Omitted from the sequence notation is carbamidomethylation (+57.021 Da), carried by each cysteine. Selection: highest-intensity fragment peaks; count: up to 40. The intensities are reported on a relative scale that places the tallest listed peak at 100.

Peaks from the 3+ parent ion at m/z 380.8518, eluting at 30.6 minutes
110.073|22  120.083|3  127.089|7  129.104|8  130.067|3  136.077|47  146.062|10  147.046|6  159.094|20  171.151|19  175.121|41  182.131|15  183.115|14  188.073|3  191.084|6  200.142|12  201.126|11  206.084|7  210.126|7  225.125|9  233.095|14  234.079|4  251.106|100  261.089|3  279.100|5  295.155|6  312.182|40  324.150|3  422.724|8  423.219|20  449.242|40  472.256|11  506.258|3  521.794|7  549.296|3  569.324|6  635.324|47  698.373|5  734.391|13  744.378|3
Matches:
* N[+0.9840]YQVWHHR, probability 95%
Mods: deamidation on N1; Mass error: +6.6 ppm; Matched intensity: 68%; Protein's organism: Homo sapiens; Observed mass: 1139.534 Da; Residues the ladder does not order: N1-Y2
Identified fragments:
251.106 a2
136.077 immonium Y
635.324 y4
175.121 y1
449.242 y3
312.182 y2
110.073 immonium H
159.094 immonium W
423.219 y6-NH3++
734.391 y5
225.125 y3++
295.155 y2-NH3
279.100 b2
324.150 internal WH
261.089 b2-H2O

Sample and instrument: This one is from Homo sapiens. The proteins underwent trypsin digestion. Fragmentation method: HCD.